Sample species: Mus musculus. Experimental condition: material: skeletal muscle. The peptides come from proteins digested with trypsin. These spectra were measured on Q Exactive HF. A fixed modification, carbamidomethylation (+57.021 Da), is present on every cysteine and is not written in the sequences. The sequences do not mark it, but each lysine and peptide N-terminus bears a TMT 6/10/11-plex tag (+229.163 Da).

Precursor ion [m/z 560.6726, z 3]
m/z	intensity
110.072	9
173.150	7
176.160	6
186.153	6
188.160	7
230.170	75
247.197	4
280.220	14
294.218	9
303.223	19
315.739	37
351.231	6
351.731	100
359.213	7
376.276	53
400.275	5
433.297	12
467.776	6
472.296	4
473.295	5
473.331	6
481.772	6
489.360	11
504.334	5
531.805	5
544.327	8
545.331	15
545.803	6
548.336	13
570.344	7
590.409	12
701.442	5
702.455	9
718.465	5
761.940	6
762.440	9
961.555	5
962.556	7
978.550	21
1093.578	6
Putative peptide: MKDQETIK
Chance of being right: 98%
Monoisotopic mass: 1678.9896 Da
Precursor mass error: +3.8 ppm
Matched intensity: 32%
Source protein: Coiled-coil domain containing 30 (Ccdc30, A0A571BEJ8)
Location: 1-8
Observed mass: 1678.996 Da
Assignments:
376.276	y1+
489.360	y2+
590.409	y3+
481.772	y6++
718.465	b2+
961.555	b4+
545.803	b5++
701.442	b2-NH3+
230.170	intact tag